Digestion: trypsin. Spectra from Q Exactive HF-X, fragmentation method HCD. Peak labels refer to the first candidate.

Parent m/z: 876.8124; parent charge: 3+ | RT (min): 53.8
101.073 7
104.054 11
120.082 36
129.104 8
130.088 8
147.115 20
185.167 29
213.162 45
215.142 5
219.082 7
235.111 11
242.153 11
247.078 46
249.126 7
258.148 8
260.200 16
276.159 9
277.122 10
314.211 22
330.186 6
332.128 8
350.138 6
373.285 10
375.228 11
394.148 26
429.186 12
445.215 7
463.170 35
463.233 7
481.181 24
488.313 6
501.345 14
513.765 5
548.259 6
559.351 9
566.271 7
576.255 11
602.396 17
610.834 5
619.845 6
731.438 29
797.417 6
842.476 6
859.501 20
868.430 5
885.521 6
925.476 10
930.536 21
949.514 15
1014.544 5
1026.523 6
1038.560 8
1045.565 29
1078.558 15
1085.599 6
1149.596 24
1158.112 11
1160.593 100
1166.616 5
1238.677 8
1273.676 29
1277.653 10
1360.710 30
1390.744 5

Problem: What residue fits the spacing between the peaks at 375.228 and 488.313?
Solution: The peaks are 113.085 apart, matching leucine or isoleucine (L/I) with residue mass 113.084.

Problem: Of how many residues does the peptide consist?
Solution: A total of 24 residues.

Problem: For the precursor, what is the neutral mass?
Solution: 2627.415 Da, obtained as 3 × (m/z − 1.00728).

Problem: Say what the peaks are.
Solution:
  147.115 y1
  276.159 y2
  375.228 y3
  488.313 y4
  559.351 y5
  731.438 y7
  949.514 y9
  1078.558 y10
  1149.596 y11
  1277.653 y12
  1390.744 y13
  1158.112 y21^2
  213.162 b2
  314.211 b3
  1238.677 b11
  619.845 b11^2
  129.104 y1-H2O
  130.088 y1-NH3
  258.148 y2-H2O
  885.521 y9-CH4SO
  1085.599 y11-CH4SO
  610.834 b11-H2O^2
  1026.523 b19-H2O^2
  185.167 a2
  101.073 Q immonium
  104.054 M immonium

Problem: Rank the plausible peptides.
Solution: VLTPEEKAELQIQAEAM(+15.99)TAALVEK
Probability correct: 99%
Probable second peptide in the scan: MDFSIDDAQETGAIIK/2 at m/z 877.43, with b2 247.078, y2 260.200, y3 373.285, b3 394.148, b4 481.181, y5 501.345, y6 602.396, y8 859.501, y9 930.536, y10 1045.565, y11 1160.593, y12 1273.676, y13 1360.710